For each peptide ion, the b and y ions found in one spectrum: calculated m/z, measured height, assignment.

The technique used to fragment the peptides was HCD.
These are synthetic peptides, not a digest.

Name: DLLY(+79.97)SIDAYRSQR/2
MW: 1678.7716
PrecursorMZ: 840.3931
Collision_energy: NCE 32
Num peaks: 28
175.1190 29 y1
229.1183 45 b2
303.1775 9 y2
342.2024 25 b3
390.2096 26 y3
390.7092 80 y6^2+
448.2227 23 y7^2+
504.7647 20 y8^2+
546.3107 13 y4
548.2807 71 y9^2+
585.2320 22 b4
669.7955 27 y10^2+
672.2640 15 b5
709.3740 14 y5
726.3376 35 y11^2+
780.4111 74 y6
782.8796 100 y12^2+
785.3481 5 b6
895.4380 17 y7
900.3751 13 b7
971.4122 2 b8
1008.5221 3 y8
1095.5542 5 y9
1290.5765 8 b10
1338.5839 10 y10
1377.6086 1 b11
1451.6678 3 y11
1505.6672 4 b12

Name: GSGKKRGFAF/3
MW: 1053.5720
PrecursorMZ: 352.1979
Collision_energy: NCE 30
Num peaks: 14
145.0608 14 b2
166.0863 100 y1
237.1234 8 y2
307.6903 1 b6^2+
336.2010 5 b7^2+
363.2083 1 y6^2+
409.7352 14 b8^2+
427.2558 5 y7^2+
445.2538 49 b9^2+
455.7665 23 y8^2+
499.2825 9 y9^2+
597.3143 2 y5
671.3947 2 b7
725.4093 6 y6

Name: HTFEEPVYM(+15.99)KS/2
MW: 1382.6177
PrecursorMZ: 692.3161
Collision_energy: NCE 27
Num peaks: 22
234.1448 52 y2
239.1139 100 b2
371.1638 6 b6^2+
381.1802 33 y3
386.1823 8 b3
420.6980 6 b7^2+
502.2296 10 b8^2+
515.2249 18 b4
544.2436 37 y4
575.7473 3 b9^2+
623.7866 1 y10^2+
639.7948 7 b10^2+
643.3120 3 y5
644.2675 66 b5
740.3647 47 y6
840.3887 66 b7
869.4073 10 y7
998.4500 12 y8
1003.4520 47 b8
1145.5183 49 y9
1150.4874 37 b9
1246.5660 29 y10

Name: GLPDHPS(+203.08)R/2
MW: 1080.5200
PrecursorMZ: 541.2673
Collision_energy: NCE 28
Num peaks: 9
171.1128 9 b2
350.1747 12 y4^2+
456.2145 100 y6^2+
512.7565 2 y7^2+
520.2514 5 b5
562.2831 23 y3
699.3420 15 y4
814.3690 6 y5
911.4218 32 y6

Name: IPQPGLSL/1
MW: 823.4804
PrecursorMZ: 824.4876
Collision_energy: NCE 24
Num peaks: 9
211.1441 2 b2
339.2027 13 b3
436.2554 1 b4
486.2922 100 y5
493.2769 6 b5
606.3610 27 b6
614.3508 17 y6
693.3930 17 b7
711.4036 22 y7

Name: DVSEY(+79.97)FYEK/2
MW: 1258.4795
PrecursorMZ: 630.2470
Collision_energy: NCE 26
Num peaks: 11
147.1128 4 y1
215.1026 28 b2
276.1554 3 y2
302.1347 4 b3
439.2187 4 y3
523.1993 42 y7^2+
572.7336 2 y8^2+
586.2871 5 y4
829.3168 22 y5
958.3594 13 y6
1045.3915 100 y7

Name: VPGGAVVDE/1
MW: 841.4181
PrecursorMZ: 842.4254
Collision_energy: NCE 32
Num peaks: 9
197.1284 11 b2
263.0874 7 y2
311.1714 7 b4
362.1558 4 y3
382.2085 100 b5
481.2769 66 b6
580.3453 18 b7
695.3723 12 b8
743.3570 29 y8

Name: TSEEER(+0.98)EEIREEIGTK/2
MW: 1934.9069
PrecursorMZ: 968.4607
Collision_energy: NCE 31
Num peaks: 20
147.1128 32 y1
189.0870 10 b2
248.1605 31 y2
305.1819 100 y3
318.1296 11 b3
418.2660 69 y4
447.1722 22 b4
547.3086 15 y5
576.2148 29 b5
680.8570 6 y11^2+
745.3783 12 y12^2+
809.8996 18 y13^2+
832.4523 42 y7
874.4209 15 y14^2+
917.9369 11 y15^2+
945.5364 37 y8
1074.5790 39 y9
1203.6216 77 y10
1518.6554 13 b12
1631.7395 5 b13

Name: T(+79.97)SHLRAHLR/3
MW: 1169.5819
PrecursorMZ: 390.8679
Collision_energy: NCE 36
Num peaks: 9
175.1190 48 y1
213.1346 5 y3^2+
288.2030 20 y2
326.7037 8 y5^2+
383.2458 100 y6^2+
425.2619 14 y3
451.7752 25 y7^2+
495.2912 24 y8^2+
496.2990 26 y4